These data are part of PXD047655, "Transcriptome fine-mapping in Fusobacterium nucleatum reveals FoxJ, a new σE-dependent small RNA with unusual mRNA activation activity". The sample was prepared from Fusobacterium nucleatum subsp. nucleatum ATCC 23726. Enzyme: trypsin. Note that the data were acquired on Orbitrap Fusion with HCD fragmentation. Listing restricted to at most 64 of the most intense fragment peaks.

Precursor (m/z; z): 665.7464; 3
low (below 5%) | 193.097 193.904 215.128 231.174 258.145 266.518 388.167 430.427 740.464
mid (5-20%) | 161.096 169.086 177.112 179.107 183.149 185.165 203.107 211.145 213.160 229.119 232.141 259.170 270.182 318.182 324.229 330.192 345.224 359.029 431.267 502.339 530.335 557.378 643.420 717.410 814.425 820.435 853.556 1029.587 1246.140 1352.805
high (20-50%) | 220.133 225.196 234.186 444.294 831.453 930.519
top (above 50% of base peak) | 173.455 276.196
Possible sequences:
* VLGLFIPLIVVNC(+57.02)IVLGR	moderate, 80%
* VLGIFIPLIVVNC(+57.02)IVLGR	very weak, 20%
Neutral mass: 1994.217 Da
Annotated peaks under the best match: 185.165 [a2], 213.160 [b2], 232.141 [y2], 270.182 [b3], 318.182 [internal-GLF], 324.229 [internal-IPL], 345.224 [y3], 388.167 [internal-NC(+57.02)I], 431.267 [internal-LGLF], 444.294 [y4], 502.339 [a5], 530.335 [b5], 557.378 [y5], 643.420 [b6], 717.410 [y6], 740.464 [b7], 814.425 [y7-NH3], 831.453 [y7], 853.556 [b8], 930.519 [y8], 1029.587 [y9], 1352.805 [y12]